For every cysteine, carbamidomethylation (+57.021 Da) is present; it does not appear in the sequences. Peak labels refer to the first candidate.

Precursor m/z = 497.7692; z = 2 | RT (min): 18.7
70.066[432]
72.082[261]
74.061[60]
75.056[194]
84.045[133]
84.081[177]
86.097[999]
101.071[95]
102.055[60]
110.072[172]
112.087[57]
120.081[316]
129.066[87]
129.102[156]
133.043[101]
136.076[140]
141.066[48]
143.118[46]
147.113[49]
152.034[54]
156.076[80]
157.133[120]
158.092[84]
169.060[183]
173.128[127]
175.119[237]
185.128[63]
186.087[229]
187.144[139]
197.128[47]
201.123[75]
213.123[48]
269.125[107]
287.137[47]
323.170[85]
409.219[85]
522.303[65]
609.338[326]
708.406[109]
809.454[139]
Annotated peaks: {"175.12": "y1 +R", "409.22": "y3 +SF", "522.30": "y4 +L", "609.34": "y5 +S", "708.41": "y6 +V", "809.45": "y7 +T", "186.09": "b2 +GQ", "287.14": "b3 +T", "169.06": "b2-NH3", "269.13": "b3-H2O", "158.09": "a2", "173.13": "internal-TV-CO", "201.12": "internal-TV", "72.08": "immonium V", "74.06": "immonium T", "84.05": "immonium Q-NH3", "86.10": "immonium L/I", "101.07": "immonium Q", "112.09": "immonium R-NH3", "120.08": "immonium F"}
Likeliest peptide: GQTVSLSFR, probability 99%
Modified residues: none; Formula: C43H71N13O14; Theoretical neutral mass: 993.5243 Da; Precursor mass error: -0.5 ppm; Protein: Procollagen C-endopeptidase enhancer 1 (PCOLCE, Q15113); Protein's organism: Homo sapiens; Precursor neutral mass: 993.524 Da; Termini: one end was not made by the enzyme

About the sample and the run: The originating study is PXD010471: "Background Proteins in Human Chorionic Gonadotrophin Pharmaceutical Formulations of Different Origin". Biological source: Homo sapiens. Peptides were generated by digestion with trypsin. Fragmentation: HCD; instrument: Q Exactive.